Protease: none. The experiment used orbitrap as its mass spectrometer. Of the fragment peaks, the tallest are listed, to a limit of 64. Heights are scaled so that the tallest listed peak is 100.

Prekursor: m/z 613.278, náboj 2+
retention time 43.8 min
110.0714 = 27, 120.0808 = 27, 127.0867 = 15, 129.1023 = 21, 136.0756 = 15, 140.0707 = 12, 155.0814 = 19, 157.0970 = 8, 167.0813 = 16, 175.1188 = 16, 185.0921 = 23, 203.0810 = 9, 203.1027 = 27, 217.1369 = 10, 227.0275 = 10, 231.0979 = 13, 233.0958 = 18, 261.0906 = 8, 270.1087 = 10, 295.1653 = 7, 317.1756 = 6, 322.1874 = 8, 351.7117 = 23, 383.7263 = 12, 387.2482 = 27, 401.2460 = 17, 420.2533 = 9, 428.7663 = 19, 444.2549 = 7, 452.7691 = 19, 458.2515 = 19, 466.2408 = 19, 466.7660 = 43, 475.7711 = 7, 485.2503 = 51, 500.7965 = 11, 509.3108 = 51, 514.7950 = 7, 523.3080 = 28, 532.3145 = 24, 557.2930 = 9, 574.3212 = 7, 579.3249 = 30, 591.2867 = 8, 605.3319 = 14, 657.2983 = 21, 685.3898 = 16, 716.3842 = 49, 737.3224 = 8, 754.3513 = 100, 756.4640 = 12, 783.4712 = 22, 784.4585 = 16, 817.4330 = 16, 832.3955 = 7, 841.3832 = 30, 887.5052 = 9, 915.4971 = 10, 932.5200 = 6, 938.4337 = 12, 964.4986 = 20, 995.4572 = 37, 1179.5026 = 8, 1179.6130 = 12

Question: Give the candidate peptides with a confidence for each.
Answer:
1. TEGPSPGDFRY, firm

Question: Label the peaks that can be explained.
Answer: 120.0808 -> immonium F | 136.0756 -> immonium Y | 203.1027 -> a(2) | 231.0979 -> b(2) | 270.1087 -> b(3)-H2O | 485.2503 -> y(3) | 657.2983 -> y(5) | 737.3224 -> y(6)-NH3 | 754.3513 -> y(6) | 841.3832 -> y(7) | 938.4337 -> y(8) | 995.4572 -> y(9)
Another precursor seems to contribute: EMFTHLYQR [z=2] - 175.1188 -> y(1) | 261.0906 -> b(2) | 466.2408 -> y(3) | 579.3249 -> y(4) | 716.3842 -> y(5) | 817.4330 -> y(6) | 964.4986 -> y(7)